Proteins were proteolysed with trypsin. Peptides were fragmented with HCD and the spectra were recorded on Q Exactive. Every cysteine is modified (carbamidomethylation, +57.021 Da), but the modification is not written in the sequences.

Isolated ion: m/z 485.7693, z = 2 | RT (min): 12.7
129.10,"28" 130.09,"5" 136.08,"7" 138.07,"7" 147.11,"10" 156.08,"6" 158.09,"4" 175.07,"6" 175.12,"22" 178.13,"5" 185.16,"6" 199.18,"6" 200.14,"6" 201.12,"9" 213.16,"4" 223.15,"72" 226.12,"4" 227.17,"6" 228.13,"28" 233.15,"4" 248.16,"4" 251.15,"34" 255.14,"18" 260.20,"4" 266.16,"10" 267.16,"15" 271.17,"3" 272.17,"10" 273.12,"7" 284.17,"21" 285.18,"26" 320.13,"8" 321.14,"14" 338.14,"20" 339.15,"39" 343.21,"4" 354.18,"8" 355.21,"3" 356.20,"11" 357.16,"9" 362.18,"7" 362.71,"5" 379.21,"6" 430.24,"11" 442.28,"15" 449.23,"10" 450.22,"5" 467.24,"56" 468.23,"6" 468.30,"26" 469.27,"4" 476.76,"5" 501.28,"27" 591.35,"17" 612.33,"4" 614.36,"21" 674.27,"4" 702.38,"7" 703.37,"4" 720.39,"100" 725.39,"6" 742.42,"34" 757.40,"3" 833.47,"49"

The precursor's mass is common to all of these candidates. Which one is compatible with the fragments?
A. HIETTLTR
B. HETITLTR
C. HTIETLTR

A: HIETTLTR.

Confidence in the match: very high
Peak identities:
720.39: y6
223.15: a2
833.47: y7
251.15: b2
175.12: y1
591.35: y5
362.18: b3-H2O
702.38: y6-H2O
476.76: prec-H2O²⁺
158.09: y1-NH3
703.37: y6-NH3